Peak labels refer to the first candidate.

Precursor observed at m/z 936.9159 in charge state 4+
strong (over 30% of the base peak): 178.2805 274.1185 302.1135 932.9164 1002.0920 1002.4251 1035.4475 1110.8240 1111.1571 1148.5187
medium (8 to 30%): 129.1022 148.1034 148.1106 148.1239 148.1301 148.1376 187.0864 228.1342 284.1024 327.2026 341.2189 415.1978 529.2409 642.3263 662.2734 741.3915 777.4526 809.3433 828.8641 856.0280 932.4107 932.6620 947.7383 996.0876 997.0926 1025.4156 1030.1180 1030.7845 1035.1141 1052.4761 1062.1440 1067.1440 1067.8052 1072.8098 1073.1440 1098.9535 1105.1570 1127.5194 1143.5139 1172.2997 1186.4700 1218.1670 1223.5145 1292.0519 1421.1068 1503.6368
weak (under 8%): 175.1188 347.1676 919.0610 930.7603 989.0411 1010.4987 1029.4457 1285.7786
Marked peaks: 175.1188 is y1; 347.1676 is y3; 662.2734 is y6; 809.3433 is y7; 1186.4700 is y10; 828.8641 is y15++; 1025.4156 is y18++; 1098.9535 is y19++; 1421.1068 is y25++; 947.7383 is y25+++; 1002.0920 is y26+++; 1035.1141 is y27+++; 1072.8098 is y28+++; 1110.8240 is y29+++; 1148.5187 is y30+++; 302.1135 is b2; 415.1978 is b3; 529.2409 is b4; 642.3263 is b5; 741.3915 is b6; 284.1024 is b2-H2O; 274.1185 is a2; 932.4107 is precursor-H2O++++; 932.6620 is precursor-NH3++++; 228.1342 is int(IN); 327.2026 is int(NLV); 341.2189 is int(INL); 932.9164 is precursor-NH3++++ iso1; 1002.4251 is y26+++ iso1; 1035.4475 is y27+++ iso1; 1073.1440 is y28+++ iso1; 1111.1571 is y29+++ iso1
Best match: DWINLVYSTAHTFFYDDGKGDIETM(ox)FDEAGDR
Certainty: highly likely
PTMs: oxidation on M25
Calculated monoisotopic mass: 3743.6362 Da
Mass error: -0.5 ppm
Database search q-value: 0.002
Organism: Bacillus subtilis

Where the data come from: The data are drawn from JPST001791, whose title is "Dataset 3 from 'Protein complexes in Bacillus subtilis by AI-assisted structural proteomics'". The sample under study is from Bacillus subtilis subsp. subtilis str. 168. The peptides come from proteins digested with trypsin. The data come from Orbitrap Fusion Lumos.